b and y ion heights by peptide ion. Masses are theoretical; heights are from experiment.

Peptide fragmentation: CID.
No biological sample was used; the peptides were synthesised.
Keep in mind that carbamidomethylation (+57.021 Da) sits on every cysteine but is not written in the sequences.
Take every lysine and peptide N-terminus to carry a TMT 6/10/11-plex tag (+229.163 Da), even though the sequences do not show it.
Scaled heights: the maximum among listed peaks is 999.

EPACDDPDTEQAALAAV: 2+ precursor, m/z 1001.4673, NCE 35
BEGIN PEAKS
917.387,999 = b(6)+
359.213,666 = b(1)+
772.420,666 = y(8)+
1359.557,666 = b(10)+
1629.690,666 = b(13)+
527.303,333 = b(3)+
802.360,333 = b(5)+
873.468,333 = y(9)+
1487.616,333 = b(11)+
1558.653,333 = b(12)+
1643.722,333 = y(16)+
END PEAKS

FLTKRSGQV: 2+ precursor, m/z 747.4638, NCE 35
BEGIN PEAKS
688.924,999 = b(8)++
552.868,190 = b(5)++
1117.689,190 = y(8)+
624.895,160 = b(7)++
1004.605,150 = y(7)+
377.239,120 = b(1)+
490.323,100 = b(2)+
559.348,100 = y(8)++
546.299,70 = y(5)+
903.557,70 = y(6)+
596.384,60 = b(6)++
591.370,50 = b(3)+
502.806,40 = y(7)++
948.628,40 = b(4)+
452.282,20 = y(6)++
474.818,20 = b(4)++
1248.783,20 = b(7)+
END PEAKS

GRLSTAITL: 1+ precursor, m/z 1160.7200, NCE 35
BEGIN PEAKS
1029.625,999 = b(8)+
928.578,648 = b(7)+
815.494,403 = b(6)+
443.293,298 = b(2)+
874.536,123 = y(8)+
556.377,105 = b(3)+
744.457,88 = b(5)+
643.409,70 = b(4)+
718.435,18 = y(7)+
END PEAKS

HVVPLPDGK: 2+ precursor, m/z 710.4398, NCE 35
BEGIN PEAKS
855.514,999 = y(6)+
565.366,869 = b(3)+
433.297,579 = y(2)+
466.298,450 = b(2)+
987.582,370 = b(7)+
954.582,350 = y(7)+
367.229,250 = b(1)+
645.377,230 = y(4)+
1053.651,180 = y(8)+
775.503,130 = b(5)+
758.461,30 = y(5)+
376.276,20 = y(1)+
662.419,10 = b(4)+
END PEAKS

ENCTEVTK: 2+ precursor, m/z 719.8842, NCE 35
BEGIN PEAKS
863.377,999 = b(5)+
576.392,908 = y(3)+
376.276,818 = y(1)+
477.323,681 = y(2)+
633.286,636 = b(3)+
962.445,590 = b(6)+
1080.556,454 = y(7)+
359.213,409 = b(1)+
705.434,409 = y(4)+
473.256,363 = b(2)+
806.482,363 = y(5)+
1063.493,318 = b(7)+
966.513,272 = y(6)+
483.760,91 = y(6)++
540.781,91 = y(7)++
734.334,91 = b(4)+
END PEAKS

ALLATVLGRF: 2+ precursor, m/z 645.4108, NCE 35
BEGIN PEAKS
562.871,999 = b(9)++
763.446,490 = y(7)+
527.375,450 = b(3)+
876.530,440 = y(8)+
989.614,430 = y(9)+
414.291,420 = b(2)+
699.460,350 = b(5)+
301.207,340 = b(1)+
798.529,340 = b(6)+
598.413,300 = b(4)+
911.613,250 = b(7)+
692.409,210 = y(6)+
492.293,140 = y(4)+
591.361,100 = y(5)+
968.634,100 = b(8)+
379.209,60 = y(3)+
322.187,20 = y(2)+
1124.735,10 = b(9)+
END PEAKS

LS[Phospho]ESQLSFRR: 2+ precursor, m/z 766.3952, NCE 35
BEGIN PEAKS
639.295,999 = b(3)+
726.327,609 = b(4)+
893.495,440 = y(7)+
678.405,280 = y(5)+
1022.538,230 = y(8)+
1357.672,220 = b(9)+
343.254,200 = b(1)+
679.339,170 = b(9)++
1189.536,130 = y(9)+
565.320,80 = y(4)+
967.470,80 = b(6)+
806.463,70 = y(6)+
478.288,60 = y(3)+
331.220,40 = y(2)+
511.773,40 = y(8)++
447.251,30 = y(7)++
510.253,30 = b(2)+
854.386,30 = b(5)+
1201.570,20 = b(8)+
595.272,10 = y(9)++
END PEAKS

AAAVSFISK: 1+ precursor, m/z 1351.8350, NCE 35
BEGIN PEAKS
889.534,999 = b(7)+
810.492,689 = y(5)+
776.450,589 = b(6)+
976.567,470 = b(8)+
1051.635,440 = y(8)+
542.350,420 = b(4)+
629.382,420 = b(5)+
980.598,300 = y(7)+
443.282,280 = b(3)+
463.308,270 = y(2)+
909.561,250 = y(6)+
723.460,230 = y(4)+
576.392,210 = y(3)+
376.276,20 = y(1)+
END PEAKS